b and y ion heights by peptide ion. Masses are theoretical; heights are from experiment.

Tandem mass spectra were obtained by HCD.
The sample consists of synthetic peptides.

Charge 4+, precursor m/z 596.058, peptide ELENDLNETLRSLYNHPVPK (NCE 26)
• 147.113 → 9 "y1"
• 243.134 → 33 "b2"
• 244.166 → 41 "y2"
• 427.730 → 7 "y7^2+"
• 440.287 → 24 "y4"
• 441.923 → 5 "y11^3+"
• 475.605 → 18 "y12^3+"
• 518.619 → 24 "y13^3+"
• 527.788 → 5 "y9^2+"
• 556.634 → 100 "y14^3+"
• 577.346 → 5 "y5"
• 594.328 → 67 "y15^3+"
• 601.246 → 3 "b5"
• 605.838 → 8 "y10^2+"
• 632.671 → 65 "y16^3+"
• 662.380 → 9 "y11^2+"
• 670.685 → 82 "y17^3+"
• 691.389 → 9 "y6"
• 712.904 → 42 "y12^2+"
• 713.699 → 31 "y18^3+"
• 751.394 → 5 "y19^3+"
• 777.425 → 47 "y13^2+"
• 834.447 → 95 "y14^2+"
• 854.452 → 22 "y7"
• 890.989 → 34 "y15^2+"
• 948.502 → 24 "y16^2+"
• 1005.524 → 6 "y17^2+"

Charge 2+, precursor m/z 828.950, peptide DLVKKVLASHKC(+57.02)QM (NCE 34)
• 150.058 → 3 "y1"
• 229.118 → 100 "b2"
• 278.117 → 8 "y2"
• 328.187 → 24 "b3"
• 438.148 → 32 "y3"
• 566.242 → 43 "y4"
• 584.377 → 24 "b5"
• 601.313 → 8 "y10^2+"
• 610.380 → 22 "b11^2+"
• 665.360 → 24 "y11^2+"
• 683.445 → 37 "b6"
• 690.395 → 16 "b12^2+"
• 703.301 → 26 "y5"
• 714.894 → 16 "y12^2+"
• 754.424 → 27 "b13^2+"
• 790.333 → 38 "y6"
• 796.529 → 17 "b7"
• 861.371 → 38 "y7"
• 867.566 → 18 "b8"
• 954.598 → 7 "b9"
• 974.455 → 47 "y8"
• 1073.523 → 42 "y9"
• 1091.657 → 13 "b10"
• 1201.618 → 44 "y10"
• 1219.752 → 13 "b11"
• 1329.713 → 19 "y11"

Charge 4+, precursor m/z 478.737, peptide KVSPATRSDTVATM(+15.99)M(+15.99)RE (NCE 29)
• 148.060 → 8 "y1"
• 228.171 → 6 "b2"
• 299.620 → 8 "y4^2+"
• 304.162 → 4 "y2"
• 315.203 → 4 "b3"
• 348.521 → 5 "b10^3+"
• 350.144 → 27 "y5^2+"
• 385.662 → 11 "y6^2+"
• 438.905 → 1 "b13^3+"
• 451.197 → 27 "y3"
• 471.754 → 19 "b9^2+"
• 522.278 → 100 "b10^2+"
• 533.248 → 1 "y14^3+"
• 571.812 → 64 "b11^2+"
• 598.232 → 28 "y4"
• 607.330 → 30 "b12^2+"
• 657.854 → 3 "b13^2+"
• 699.280 → 29 "y5"
• 770.317 → 17 "y6"

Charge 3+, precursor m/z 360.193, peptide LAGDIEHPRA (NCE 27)
• 172.108 → 2 "y3^2+"
• 185.128 → 12 "b2"
• 240.638 → 18 "y4^2+"
• 242.150 → 1 "b3"
• 246.156 → 8 "y2"
• 305.159 → 9 "y5^2+"
• 343.209 → 100 "y3"
• 357.177 → 5 "b4"
• 361.701 → 22 "y6^2+"
• 419.214 → 20 "y7^2+"
• 447.725 → 63 "y8^2+"
• 480.268 → 89 "y4"
• 483.244 → 48 "y9^2+"
• 609.310 → 93 "y5"
• 722.394 → 21 "y6"
• 837.421 → 11 "y7"
• 894.443 → 6 "y8"

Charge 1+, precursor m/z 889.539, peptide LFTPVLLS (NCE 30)
• 261.160 → 49 "b2"
• 332.218 → 27 "y3"
• 362.207 → 45 "b3"
• 528.339 → 100 "y5"
• 558.329 → 34 "b5"
• 671.413 → 45 "b6"
• 784.497 → 24 "b7"

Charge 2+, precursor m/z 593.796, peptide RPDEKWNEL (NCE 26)
• 132.102 → 3 "y1"
• 254.161 → 15 "b2"
• 261.145 → 4 "y2"
• 369.188 → 33 "b3"
• 375.187 → 12 "y3"
• 406.706 → 5 "b6^2+"
• 463.728 → 20 "b7^2+"
• 498.231 → 18 "b4"
• 528.249 → 100 "b8^2+"
• 561.267 → 7 "y4"
• 626.326 → 29 "b5"
• 689.362 → 3 "y5"
• 812.405 → 24 "b6"
• 818.404 → 18 "y6"
• 926.448 → 18 "b7"
• 933.431 → 8 "y7"
• 1030.484 → 7 "y8"

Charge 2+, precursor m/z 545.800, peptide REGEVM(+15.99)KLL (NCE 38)
• 132.102 → 5 "y1"
• 245.186 → 17 "y2"
• 286.151 → 6 "b2"
• 343.172 → 3 "b3"
• 359.663 → 3 "b6^2+"
• 373.281 → 8 "y3"
• 423.711 → 2 "b7^2+"
• 472.215 → 81 "b4"
• 480.253 → 25 "b8^2+"
• 571.283 → 100 "b5"
• 718.319 → 78 "b6"
• 846.414 → 22 "b7"

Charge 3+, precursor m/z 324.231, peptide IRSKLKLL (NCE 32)
• 132.102 → 62 "y1"
• 243.163 → 7 "b4^2+"
• 245.186 → 14 "y2"
• 270.192 → 40 "b2"
• 299.705 → 16 "b5^2+"
• 357.224 → 17 "b3"
• 363.753 → 67 "b6^2+"
• 373.281 → 22 "y3"
• 420.295 → 17 "b7^2+"
• 429.300 → 18 "y7^2+"
• 485.319 → 100 "b4"
• 598.404 → 52 "b5"
• 726.498 → 27 "b6"